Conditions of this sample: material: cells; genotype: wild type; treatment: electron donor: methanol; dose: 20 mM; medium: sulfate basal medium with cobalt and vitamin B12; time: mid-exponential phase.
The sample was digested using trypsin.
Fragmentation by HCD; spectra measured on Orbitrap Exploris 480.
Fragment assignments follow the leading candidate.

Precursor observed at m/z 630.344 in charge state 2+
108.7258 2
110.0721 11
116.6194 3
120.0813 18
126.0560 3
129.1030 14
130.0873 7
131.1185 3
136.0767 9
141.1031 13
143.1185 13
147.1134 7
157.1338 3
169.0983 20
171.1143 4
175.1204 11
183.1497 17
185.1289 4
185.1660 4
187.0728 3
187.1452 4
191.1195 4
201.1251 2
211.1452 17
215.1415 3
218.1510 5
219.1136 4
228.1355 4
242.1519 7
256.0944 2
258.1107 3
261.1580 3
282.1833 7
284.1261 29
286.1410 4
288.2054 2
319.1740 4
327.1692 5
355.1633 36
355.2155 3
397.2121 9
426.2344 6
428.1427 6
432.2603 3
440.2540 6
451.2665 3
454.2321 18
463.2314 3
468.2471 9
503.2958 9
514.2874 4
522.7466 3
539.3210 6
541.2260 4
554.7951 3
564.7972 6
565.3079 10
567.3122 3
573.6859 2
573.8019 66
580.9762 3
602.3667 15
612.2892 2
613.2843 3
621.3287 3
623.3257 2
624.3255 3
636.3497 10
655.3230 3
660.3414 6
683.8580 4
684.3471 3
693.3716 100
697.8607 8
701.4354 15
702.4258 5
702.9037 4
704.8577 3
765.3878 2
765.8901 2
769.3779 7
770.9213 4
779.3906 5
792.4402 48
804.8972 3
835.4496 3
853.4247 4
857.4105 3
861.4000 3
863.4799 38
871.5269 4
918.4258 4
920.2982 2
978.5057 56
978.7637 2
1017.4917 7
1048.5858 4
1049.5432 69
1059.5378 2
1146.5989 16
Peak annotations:
mz,ion
175.1204,y1 +R
288.2054,y2 +L
451.2665,y3 +Y
565.3079,y4 +N
636.3497,y5 +A
693.3716,y6 +G
792.4402,y7 +V
863.4799,y8 +A
978.5057,y9 +D
1049.5432,y10 +A
1146.5989,y11 +P
573.8019,y11(2+)
211.1452,b2 +LP
282.1833,b3 +A
397.2121,b4 +D
468.2471,b5 +A
567.3122,b6 +V
564.7972,y11-H2O(2+)
183.1497,a2
440.2540,a5
539.3210,a6
141.1031,PA-CO internal
143.1185,AV-CO internal
169.0983,PA internal
171.1143,AV internal
228.1355,AVG internal
258.1107,ADA internal
284.1261,PAD internal
286.1410,DAV internal
355.1633,PADA internal
454.2321,PADAV internal
136.0767,imm(Y)
Sequences that fit:
1. LPADAVGANYLR, probability 99%
Modified residues: none | Formula: C56H90N16O17 | Matched intensity: 68% | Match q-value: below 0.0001 | Measured neutral mass: 1258.673 Da | Order not shown by the fragments: none
Likely interfering peptide: EGSDGLVVAIGSR (2+, m/z 630.34): b2 187.0728, y3 319.1740, y4 432.2603, y5 503.2958, y6 602.3667, y7 701.4354